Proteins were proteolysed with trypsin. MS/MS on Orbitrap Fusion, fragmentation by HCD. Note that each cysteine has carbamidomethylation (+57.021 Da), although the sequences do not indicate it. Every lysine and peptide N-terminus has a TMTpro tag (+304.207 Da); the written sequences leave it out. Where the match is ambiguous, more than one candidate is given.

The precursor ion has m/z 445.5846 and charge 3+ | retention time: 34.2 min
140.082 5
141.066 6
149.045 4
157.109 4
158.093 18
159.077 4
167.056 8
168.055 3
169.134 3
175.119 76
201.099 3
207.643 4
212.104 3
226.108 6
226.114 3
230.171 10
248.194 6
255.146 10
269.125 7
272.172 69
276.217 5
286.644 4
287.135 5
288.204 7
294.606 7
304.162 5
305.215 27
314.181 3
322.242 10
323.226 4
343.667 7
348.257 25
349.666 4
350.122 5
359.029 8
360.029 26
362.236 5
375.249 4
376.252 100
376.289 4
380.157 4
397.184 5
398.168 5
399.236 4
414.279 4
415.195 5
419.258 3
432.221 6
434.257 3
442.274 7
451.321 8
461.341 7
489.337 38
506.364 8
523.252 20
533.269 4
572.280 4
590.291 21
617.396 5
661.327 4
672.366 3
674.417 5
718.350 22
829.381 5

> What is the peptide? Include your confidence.
AIQGAGTQER (very high)

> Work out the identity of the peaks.
- 376.252: b1
- 175.119: y1
- 489.337: b2
- 305.215: tag ion
- 348.257: a1
- 718.350: y7
- 590.291: y5
- 158.093: y1-NH3
- 461.341: a2
- 141.066: int GT-H2O
- 432.221: y3
- 287.135: y2-NH3
- 415.195: y3-NH3
- 617.396: b3
- 674.417: b4
- 829.381: y8-NH3
- 304.162: y2
- 661.327: y6
- 157.109: y1-H2O
- 159.077: int GT
- 286.644: y5-H2O++
- 533.269: y4
- 572.280: y5-H2O

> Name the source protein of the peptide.
Annexin (Anxa7, F7F6D1), residues 278 to 287.

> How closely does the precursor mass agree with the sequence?
The mass error is +3.4 ppm, as the calculated m/z is 445.5831.